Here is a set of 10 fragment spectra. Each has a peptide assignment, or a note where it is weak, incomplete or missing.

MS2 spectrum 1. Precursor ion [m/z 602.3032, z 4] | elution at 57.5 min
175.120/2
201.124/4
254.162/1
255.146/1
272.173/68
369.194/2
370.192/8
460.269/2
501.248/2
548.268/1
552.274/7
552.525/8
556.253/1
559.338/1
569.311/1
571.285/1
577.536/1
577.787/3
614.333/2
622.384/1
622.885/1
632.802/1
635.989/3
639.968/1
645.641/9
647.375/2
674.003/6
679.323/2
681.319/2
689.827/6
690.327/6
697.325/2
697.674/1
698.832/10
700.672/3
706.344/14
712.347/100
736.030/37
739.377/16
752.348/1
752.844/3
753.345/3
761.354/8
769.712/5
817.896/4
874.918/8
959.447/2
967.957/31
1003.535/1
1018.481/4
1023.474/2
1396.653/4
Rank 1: VTWNLQEAEHSTPAALDRDPR - fairly high
Error: +4.7 ppm
Backbone bonds with an ion: 8 of 20
Fragment assignments:
y1: 175.120
b2: 201.124
y2-H2O: 254.162
y2-NH3: 255.146
y2: 272.173
b3-H2O: 369.194
b4: 501.248
y19(4+): 552.274
y19(4+) isotope: 552.525
y20(4+): 577.536
y20(4+) isotope: 577.787
b5: 614.333
y17(3+): 635.989
b18(3+): 674.003
b12-H2O(2+): 689.827
b12-H2O(2+) isotope: 690.327
b12(2+): 698.832
b19(3+): 712.347
y19(3+): 736.030
y20(3+): 769.712
b12: 1396.653

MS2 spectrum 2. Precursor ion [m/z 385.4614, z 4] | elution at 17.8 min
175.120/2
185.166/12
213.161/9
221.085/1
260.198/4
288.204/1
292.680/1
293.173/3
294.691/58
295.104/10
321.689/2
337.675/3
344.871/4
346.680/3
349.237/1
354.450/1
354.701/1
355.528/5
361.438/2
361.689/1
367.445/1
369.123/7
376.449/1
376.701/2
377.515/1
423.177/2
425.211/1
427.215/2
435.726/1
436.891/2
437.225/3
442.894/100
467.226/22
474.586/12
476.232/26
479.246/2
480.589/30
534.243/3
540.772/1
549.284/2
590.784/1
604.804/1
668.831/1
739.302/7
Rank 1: VLTQQHEDAKELK - medium
Fragment assignments:
a2: 185.166
b2: 213.161
y2: 260.198
y5(2+): 294.691
b11(3+): 427.215
y11(3+): 442.894
b8-H2O(2+): 467.226
b8(2+): 476.232
y12(3+): 480.589
y9-NH3(2+): 540.772
y9(2+): 549.284
y10-NH3(2+): 604.804

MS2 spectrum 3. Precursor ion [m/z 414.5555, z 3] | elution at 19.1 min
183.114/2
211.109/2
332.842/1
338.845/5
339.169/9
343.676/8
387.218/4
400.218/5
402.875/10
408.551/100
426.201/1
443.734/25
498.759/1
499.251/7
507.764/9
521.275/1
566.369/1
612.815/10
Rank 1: QVQSLM[+15.9949]VHQR - fairly high
Error: +8.1 ppm
Backbone bonds with an ion: 4 of 9
Fragment assignments:
b2-NH3: 211.109
y8(3+): 338.845
b3-NH3: 339.169
y5(2+): 343.676
y6(2+): 400.218
parent-H2O(3+): 408.551
b4-NH3: 426.201
y7(2+): 443.734
y8-H2O(2+): 498.759
y8-NH3(2+): 499.251
y8(2+): 507.764

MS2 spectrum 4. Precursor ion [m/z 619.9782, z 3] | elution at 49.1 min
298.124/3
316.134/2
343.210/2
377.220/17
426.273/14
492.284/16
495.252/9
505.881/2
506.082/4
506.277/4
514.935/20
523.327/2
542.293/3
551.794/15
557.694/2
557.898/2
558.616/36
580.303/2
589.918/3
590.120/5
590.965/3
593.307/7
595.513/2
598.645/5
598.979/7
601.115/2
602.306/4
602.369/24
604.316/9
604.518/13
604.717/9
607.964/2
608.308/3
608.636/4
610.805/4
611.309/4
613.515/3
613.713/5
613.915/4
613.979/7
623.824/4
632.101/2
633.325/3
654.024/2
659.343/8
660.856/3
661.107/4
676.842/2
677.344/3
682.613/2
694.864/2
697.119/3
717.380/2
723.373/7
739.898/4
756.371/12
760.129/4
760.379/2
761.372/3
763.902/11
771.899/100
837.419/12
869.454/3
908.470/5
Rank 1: SPMPGAAYPRPGM[+15.9949]LPGSR - fairly high
Error: +5.5 ppm
Backbone bonds with an ion: 8 of 17
Fragment assignments:
b3-H2O: 298.124
b3: 316.134
y15(3+): 514.935
y10(2+): 542.293
y16(3+): 558.616
y17(3+): 590.965
parent-CH4SO(3+): 598.645
parent-CH4SO(3+) isotope: 598.979
parent-H2O(3+): 613.979
y11(2+): 623.824
y12(2+): 659.343
y13(2+): 694.864
y14(2+): 723.373
y15-CH4SO(2+): 739.898
b15-H2O(2+): 761.372
y15(2+): 771.899
y16(2+): 837.419

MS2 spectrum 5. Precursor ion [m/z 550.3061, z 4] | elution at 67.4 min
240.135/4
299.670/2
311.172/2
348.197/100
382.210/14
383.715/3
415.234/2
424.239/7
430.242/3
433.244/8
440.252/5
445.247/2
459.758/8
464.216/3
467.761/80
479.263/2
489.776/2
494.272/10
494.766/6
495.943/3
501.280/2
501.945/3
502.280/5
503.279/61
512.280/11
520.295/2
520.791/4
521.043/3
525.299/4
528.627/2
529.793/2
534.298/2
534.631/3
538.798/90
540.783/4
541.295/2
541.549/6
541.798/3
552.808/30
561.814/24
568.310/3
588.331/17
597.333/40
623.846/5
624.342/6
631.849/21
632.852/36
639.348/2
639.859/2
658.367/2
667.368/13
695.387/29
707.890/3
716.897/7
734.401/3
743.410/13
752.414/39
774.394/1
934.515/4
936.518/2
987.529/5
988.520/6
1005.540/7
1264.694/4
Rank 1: QPPASVATLASVAAPAAPPASAPR - fairly high
Error: +4.4 ppm
Backbone bonds with an ion: 11 of 23
Fragment assignments:
internal AAP: 240.135
y6(2+): 299.670
internal AAPA: 311.172
y7(2+): 348.197
y8(2+): 383.715
y4: 430.242
b5-NH3: 464.216
y10(2+): 467.761
y11-H2O(2+): 494.272
y11-NH3(2+): 494.766
y5: 501.280
y11(2+): 503.279
y12-H2O(2+): 529.793
y12(2+): 538.798
y13(2+): 588.331
y14(2+): 631.849
y15-H2O(2+): 658.367
y15(2+): 667.368
y7: 695.387
y10: 934.515
b10: 936.518
y11-NH3: 988.520
b14: 1264.694

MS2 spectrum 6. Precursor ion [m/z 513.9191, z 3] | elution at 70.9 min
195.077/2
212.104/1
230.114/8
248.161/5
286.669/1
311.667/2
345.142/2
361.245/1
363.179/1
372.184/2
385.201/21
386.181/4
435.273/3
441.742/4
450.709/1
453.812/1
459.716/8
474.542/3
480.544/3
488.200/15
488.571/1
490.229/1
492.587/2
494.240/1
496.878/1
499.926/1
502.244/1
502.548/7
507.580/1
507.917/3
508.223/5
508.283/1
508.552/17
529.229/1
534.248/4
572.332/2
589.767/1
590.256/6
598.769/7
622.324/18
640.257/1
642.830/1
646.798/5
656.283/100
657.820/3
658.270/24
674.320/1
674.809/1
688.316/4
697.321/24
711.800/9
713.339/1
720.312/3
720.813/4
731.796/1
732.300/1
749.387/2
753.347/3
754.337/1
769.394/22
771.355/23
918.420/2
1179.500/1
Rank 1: SPNTEEIFNM[+15.9949]LTK - high
Error: +4.4 ppm
Backbone bonds with an ion: 7 of 12
Fragment assignments:
y2: 248.161
y5(2+): 311.667
internal NTE: 345.142
y3: 361.245
y6(2+): 385.201
y7(2+): 441.742
parent-CH4SO(3+): 492.587
parent-H2O(3+): 507.917
y4: 508.283
b5: 529.229
y5: 622.324
b6-H2O: 640.257
b6: 658.270
b7-H2O: 753.347
y6: 769.394
b7: 771.355
b8: 918.420
b10: 1179.500

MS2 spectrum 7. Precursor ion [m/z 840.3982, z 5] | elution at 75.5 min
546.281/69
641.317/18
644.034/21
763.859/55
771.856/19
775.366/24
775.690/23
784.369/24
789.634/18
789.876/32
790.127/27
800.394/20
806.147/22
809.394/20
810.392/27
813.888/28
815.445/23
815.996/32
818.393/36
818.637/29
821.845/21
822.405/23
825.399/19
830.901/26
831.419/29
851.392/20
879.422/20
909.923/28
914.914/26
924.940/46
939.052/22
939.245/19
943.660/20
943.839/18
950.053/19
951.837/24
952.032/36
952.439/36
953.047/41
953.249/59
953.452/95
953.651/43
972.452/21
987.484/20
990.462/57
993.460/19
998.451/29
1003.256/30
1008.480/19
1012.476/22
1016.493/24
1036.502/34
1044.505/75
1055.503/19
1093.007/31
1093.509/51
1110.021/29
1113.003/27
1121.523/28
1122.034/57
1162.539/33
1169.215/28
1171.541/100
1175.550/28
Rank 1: DRVSAPPGSSAQQNMPPQMMGGPIQASAEVAQQGTM[+15.9949]WQGR - low
Fragment assignments:
y4: 546.281
b13(2+): 641.317
b15(2+): 763.859
y15(2+): 818.393
y7: 851.392
b18(2+): 924.940
y18(2+): 987.484
b19(2+): 990.462
b11-NH3: 1008.480
y20(2+): 1044.505
y21(2+): 1110.021
b22(2+): 1113.003
y22(2+): 1175.550

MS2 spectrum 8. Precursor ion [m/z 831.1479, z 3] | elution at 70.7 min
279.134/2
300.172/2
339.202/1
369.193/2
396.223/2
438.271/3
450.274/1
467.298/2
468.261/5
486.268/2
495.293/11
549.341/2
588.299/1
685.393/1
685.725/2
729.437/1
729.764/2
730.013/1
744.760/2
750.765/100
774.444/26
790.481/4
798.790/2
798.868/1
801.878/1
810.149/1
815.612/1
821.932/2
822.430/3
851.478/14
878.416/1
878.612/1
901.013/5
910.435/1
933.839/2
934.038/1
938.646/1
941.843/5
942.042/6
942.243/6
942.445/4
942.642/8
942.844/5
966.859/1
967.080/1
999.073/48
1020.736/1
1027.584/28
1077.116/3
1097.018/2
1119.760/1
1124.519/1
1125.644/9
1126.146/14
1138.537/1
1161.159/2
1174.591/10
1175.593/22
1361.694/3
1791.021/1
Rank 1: VAAPVGPVVPTPTVLPM[+15.9949]GAPVPRPR - fairly high
Error: +3.0 ppm
Backbone bonds with an ion: 7 of 24
Fragment assignments:
b4: 339.202
b5: 438.271
internal PVGPV: 450.274
a6: 467.298
b6: 495.293
internal PVGPVV: 549.341
y22(3+): 750.765
y23(3+): 774.444
b9: 790.481
y16(2+): 851.478
y17(2+): 901.013
y19-CH4SO(2+): 967.080
y19(2+): 999.073
y20(2+): 1027.584
y21(2+): 1077.116
y22(2+): 1125.644
y22(2+) isotope: 1126.146
y23(2+): 1161.159

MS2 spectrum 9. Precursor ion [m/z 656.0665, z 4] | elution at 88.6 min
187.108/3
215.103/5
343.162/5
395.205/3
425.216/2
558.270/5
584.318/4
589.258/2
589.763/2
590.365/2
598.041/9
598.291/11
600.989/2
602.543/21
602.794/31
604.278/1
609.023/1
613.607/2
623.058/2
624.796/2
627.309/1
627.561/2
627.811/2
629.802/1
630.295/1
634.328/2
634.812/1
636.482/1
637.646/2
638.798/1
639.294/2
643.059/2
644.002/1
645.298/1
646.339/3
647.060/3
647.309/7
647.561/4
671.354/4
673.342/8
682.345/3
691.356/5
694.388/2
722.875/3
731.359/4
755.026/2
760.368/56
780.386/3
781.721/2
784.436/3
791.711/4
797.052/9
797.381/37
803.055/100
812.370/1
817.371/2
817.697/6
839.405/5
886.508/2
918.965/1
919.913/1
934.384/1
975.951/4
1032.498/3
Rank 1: DVQSM[+15.9949]DELKDVYNHFLLYYGR - high
Error: +3.9 ppm
Backbone bonds with an ion: 16 of 20
Fragment assignments:
a2: 187.108
b2: 215.103
b3: 343.162
y3: 395.205
y4: 558.270
b10(2+): 589.258
b10(2+) isotope: 589.763
y14(3+): 600.989
y19(4+): 602.543
y19(4+) isotope: 602.794
y20(4+): 627.309
y20(4+) isotope: 627.561
y20(4+) 2nd isotope: 627.811
b11(2+): 638.798
y15(3+): 644.002
y5: 671.354
y10(2+): 673.342
y16(3+): 682.345
y11(2+): 722.875
y17(3+): 731.359
y18(3+): 760.368
y12(2+): 780.386
y6: 784.436
b19(3+): 797.381
y19(3+): 803.055
b8: 934.384
b16(2+): 975.951
b17(2+): 1032.498

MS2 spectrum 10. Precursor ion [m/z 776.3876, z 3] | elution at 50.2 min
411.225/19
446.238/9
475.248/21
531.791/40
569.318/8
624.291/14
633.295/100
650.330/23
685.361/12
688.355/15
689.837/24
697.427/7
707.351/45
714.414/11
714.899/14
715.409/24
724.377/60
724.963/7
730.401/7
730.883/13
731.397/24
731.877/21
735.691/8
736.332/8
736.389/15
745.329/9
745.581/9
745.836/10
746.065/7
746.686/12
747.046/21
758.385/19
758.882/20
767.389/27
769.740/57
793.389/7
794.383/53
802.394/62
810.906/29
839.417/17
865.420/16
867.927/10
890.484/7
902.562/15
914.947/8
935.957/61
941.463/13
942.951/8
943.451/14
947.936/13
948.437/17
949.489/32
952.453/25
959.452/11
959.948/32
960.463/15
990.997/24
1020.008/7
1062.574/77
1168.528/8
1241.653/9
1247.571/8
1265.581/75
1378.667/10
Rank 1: LRDNPQPGALPSESASGGFVGDR - high
Error: +4.6 ppm
Backbone bonds with an ion: 13 of 22
Fragment assignments:
y4: 446.238
b9(2+): 475.248
b10(2+): 531.791
y13-H2O(2+): 624.291
y13(2+): 633.295
y6: 650.330
b13(2+): 688.355
y14(2+): 689.837
y7: 707.351
b6: 724.377
b14(2+): 731.877
b15-H2O(2+): 758.385
b15-NH3(2+): 758.882
b15(2+): 767.389
y17-H2O(2+): 793.389
y8: 794.383
y17(2+): 802.394
b16(2+): 810.906
b17(2+): 839.417
y9: 865.420
b18(2+): 867.927
y19(2+): 914.947
b19(2+): 941.463
b9: 949.489
y10: 952.453
b20(2+): 990.997
b10: 1062.574
y12: 1168.528
y13-H2O: 1247.571
y13: 1265.581
y14: 1378.667

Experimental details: Derived from Mus musculus. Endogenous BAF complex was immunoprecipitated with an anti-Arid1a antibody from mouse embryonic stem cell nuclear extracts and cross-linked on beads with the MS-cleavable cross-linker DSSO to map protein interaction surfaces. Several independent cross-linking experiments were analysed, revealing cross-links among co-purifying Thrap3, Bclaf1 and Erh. Sample details: strain: mouse embryonic stem cells; material: nuclear extract; treatment: DSSO cross-linking; extract: anti-ARID1A immunoprecipitation, high-pH reversed-phase fractionated. Digestion enzyme: trypsin. The spectra come from Orbitrap Fusion Lumos, and fragmentation was by CID.